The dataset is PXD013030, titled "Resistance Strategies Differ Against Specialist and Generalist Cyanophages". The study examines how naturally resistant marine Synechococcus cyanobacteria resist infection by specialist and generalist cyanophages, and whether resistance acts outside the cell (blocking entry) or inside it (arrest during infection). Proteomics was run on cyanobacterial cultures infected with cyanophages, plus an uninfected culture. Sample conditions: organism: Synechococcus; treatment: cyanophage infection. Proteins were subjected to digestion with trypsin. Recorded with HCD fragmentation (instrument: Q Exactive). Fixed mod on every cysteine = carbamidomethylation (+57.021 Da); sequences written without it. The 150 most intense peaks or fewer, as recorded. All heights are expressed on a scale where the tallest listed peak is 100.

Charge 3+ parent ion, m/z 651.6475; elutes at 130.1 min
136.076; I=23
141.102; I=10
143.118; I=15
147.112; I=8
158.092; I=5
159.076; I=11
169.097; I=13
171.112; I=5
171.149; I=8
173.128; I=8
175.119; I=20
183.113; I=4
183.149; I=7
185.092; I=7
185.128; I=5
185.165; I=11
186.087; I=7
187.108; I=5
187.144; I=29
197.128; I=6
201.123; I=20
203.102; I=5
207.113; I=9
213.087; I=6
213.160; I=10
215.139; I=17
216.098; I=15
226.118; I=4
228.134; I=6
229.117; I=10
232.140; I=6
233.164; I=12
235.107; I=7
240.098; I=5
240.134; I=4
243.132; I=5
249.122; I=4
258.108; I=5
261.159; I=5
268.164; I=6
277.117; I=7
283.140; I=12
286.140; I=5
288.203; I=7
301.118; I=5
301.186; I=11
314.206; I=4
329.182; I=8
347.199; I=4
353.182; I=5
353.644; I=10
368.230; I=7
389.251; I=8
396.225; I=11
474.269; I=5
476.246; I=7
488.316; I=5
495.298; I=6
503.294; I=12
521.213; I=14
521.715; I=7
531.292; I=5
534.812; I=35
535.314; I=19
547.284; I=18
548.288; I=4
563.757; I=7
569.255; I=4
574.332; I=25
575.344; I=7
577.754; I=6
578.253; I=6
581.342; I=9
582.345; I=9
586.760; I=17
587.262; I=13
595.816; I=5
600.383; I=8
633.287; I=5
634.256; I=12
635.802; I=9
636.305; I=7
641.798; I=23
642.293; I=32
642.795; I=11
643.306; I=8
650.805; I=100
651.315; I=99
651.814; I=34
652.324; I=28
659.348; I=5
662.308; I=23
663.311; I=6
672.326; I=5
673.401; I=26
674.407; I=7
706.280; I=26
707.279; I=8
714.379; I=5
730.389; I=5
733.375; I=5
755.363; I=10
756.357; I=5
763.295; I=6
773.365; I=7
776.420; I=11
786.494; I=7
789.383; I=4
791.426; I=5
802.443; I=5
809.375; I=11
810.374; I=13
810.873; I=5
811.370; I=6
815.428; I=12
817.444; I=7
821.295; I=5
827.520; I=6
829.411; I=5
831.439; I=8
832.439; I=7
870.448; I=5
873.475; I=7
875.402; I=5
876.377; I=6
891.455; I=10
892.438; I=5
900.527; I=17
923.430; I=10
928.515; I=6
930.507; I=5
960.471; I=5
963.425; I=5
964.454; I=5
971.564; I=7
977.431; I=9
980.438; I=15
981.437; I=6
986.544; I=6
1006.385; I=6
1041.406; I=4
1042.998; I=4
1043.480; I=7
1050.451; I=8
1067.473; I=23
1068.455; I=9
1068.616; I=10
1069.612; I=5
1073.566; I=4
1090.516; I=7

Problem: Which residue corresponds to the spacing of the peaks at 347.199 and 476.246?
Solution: Taking the difference yields 129.047, in agreement with glutamate (E), residue mass 129.043.

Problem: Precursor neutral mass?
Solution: 1951.921 Da, from (m/z − 1.00728) × 3.

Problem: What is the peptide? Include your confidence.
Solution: SAGISGGAATISGNFDAETAR (very high, 99%)

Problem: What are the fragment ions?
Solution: y1-17 = 158.092 | b2 = 159.076 | y1 = 175.119 | b3 = 216.098 | a4 = 301.186 | b4 = 329.182 | y3 = 347.199 | y4 = 476.246 | y5 = 547.284 | y5 13C = 548.288 | y6 = 662.308 | y6 13C = 663.311 | b9 = 672.326 | b10-18 = 755.363 | b10 = 773.365 | y7 = 809.375 | y8 = 923.430 | y9-17 = 963.425 | y9 = 980.438 | y9 13C = 981.437 | y10-17 = 1050.451 | y10 = 1067.473